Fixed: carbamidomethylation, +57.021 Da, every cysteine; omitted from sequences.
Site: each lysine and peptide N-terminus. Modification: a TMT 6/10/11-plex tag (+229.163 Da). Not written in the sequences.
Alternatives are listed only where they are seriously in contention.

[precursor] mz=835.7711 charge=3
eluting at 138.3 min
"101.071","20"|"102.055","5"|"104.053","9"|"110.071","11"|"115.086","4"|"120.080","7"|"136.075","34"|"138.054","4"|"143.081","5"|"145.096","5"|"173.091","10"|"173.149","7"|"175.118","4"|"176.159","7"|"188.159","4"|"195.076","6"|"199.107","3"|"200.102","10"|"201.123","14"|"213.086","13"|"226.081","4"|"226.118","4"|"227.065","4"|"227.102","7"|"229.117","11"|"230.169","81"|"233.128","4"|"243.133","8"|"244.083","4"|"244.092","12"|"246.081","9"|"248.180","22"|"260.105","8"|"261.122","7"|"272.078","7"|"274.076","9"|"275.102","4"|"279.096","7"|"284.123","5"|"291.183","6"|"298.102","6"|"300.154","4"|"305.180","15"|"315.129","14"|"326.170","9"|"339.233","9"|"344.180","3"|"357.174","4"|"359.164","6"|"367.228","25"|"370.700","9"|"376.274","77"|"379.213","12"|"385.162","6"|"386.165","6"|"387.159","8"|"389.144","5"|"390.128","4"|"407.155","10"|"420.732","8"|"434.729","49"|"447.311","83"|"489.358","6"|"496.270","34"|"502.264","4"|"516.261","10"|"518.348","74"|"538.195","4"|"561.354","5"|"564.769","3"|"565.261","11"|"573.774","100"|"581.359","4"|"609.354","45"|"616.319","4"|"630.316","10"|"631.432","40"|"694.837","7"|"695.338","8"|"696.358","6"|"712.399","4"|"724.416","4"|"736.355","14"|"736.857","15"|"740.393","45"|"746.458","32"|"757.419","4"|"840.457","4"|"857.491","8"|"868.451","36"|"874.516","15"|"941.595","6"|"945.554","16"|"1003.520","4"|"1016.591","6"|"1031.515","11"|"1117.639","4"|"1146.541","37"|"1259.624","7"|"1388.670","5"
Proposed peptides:
  HELMQYDLETAAQDLAAK - 0.99
Mods: only the fixed ones
Monoisotopic mass: 2504.2987 Da
Error: -2.9 ppm
Order not fixed by the main ion series: none
Assignments:
m/z 101.071: imm. Q
m/z 102.055: imm. E
m/z 104.053: imm. M
m/z 110.071: imm. H
m/z 115.086: internal AA-CO
m/z 136.075: imm. Y
m/z 143.081: internal AA
m/z 145.096: internal TA-CO
m/z 173.091: internal TA
m/z 200.102: internal AQ
m/z 201.123: internal DL-CO
m/z 229.117: internal DL
m/z 230.169: cleaved tag
m/z 243.133: internal EL
m/z 244.092: internal QD
m/z 260.105: internal MQ
m/z 279.096: internal YD
m/z 300.154: internal DLA
m/z 305.180: b3^2
m/z 315.129: internal AQD
m/z 326.170: internal LET-H2O
m/z 339.233: a1
m/z 344.180: internal LET
m/z 357.174: internal QDL
m/z 367.228: b1
m/z 370.700: b4^2
m/z 376.274: y1
m/z 386.165: internal AAQD
m/z 407.155: internal QYD
m/z 434.729: b5^2
m/z 447.311: y2
m/z 496.270: b2
m/z 516.261: b6^2
m/z 518.348: y3
m/z 538.195: internal MQYD
m/z 564.769: b7-H2O^2
m/z 565.261: b7-NH3^2
m/z 573.774: b7^2
m/z 581.359: a3
m/z 609.354: b3
m/z 630.316: b8^2
m/z 631.432: y4
m/z 694.837: b9^2
m/z 695.338: b9^2 13C
m/z 712.399: a4
m/z 736.355: b10-H2O^2
m/z 736.857: b10-H2O^2 13C
m/z 740.393: b4
m/z 746.458: y5
m/z 840.457: a5
m/z 857.491: y6-NH3
m/z 868.451: b5
m/z 874.516: y6
m/z 945.554: y7
m/z 1003.520: a6
m/z 1016.591: y8
m/z 1031.515: b6
m/z 1117.639: y9
m/z 1146.541: b7
m/z 1259.624: b8
m/z 1388.670: b9

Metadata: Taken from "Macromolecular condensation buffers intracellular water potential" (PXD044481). Sample: Mus musculus. Enzymatic digestion was performed using trypsin. Precursors were fragmented using HCD; instrument: Q Exactive.